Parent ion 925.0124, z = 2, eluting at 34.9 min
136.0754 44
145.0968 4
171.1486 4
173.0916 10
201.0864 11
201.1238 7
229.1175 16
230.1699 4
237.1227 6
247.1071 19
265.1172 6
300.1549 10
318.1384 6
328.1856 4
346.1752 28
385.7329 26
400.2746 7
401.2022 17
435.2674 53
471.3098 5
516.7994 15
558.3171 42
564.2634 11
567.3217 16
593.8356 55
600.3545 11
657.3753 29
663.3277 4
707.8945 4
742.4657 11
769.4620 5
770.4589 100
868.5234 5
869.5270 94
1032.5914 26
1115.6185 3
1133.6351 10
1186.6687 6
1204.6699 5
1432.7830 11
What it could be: {"(+229.16)-AVAEGIVYTALDVVEA": "firm, 99%"}
Calculated mass: 1848.0083 Da
Precursor error: +1.0 ppm
Intensity explained: 64%
Backbone bonds with an ion: 10 of 15
Source protein: Small ribosomal subunit protein uS7 (rpsG, A0A222EY10)
Location: 37-52
Fragment ions: 770.4589: b6; 869.5270: b7; 136.0754: Y immonium; 657.3753: b5; 1032.5914: b8; 247.1071: internal YT-H2O; 401.2022: internal TALD; 229.1175: internal LD; 201.0864: y2-H2O; 742.4657: a6; 1432.7830: b12; 600.3545: b4; 300.1549: y3-H2O; 173.0916: internal TA; 1133.6351: b9; 201.1238: internal LD-CO; 400.2746: b2; 265.1172: internal YT; 1186.6687: b10-H2O; 237.1227: internal YT-CO; 471.3098: b3; 1204.6699: b10; 230.1699: intact tag; 328.1856: internal LDV; 145.0968: internal TA-CO; 1115.6185: b9-H2O

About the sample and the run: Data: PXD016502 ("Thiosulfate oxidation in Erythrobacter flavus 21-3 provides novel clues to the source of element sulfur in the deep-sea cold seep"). organism=Qipengyuania flava. The study asks how the cold-seep bacterium Erythrobacter flavus 21-3, which lacks the Sox complex, oxidises thiosulfate and makes zero-valent sulfur. TMT proteomics compared cells grown in 2216E medium with or without 40 mM thiosulfate, harvested at 18 h and 36 h, in three biological replicates. Candidate genes were then tested with knockout mutants. Recorded for this sample: strain: 21-3; genome: CP032228; material: cells; genotype: wild type; medium: 2216E marine broth in artificial seawater. The digesting enzyme was trypsin. The mass spectrometer used was Q Exactive Plus, with HCD as the fragmentation method.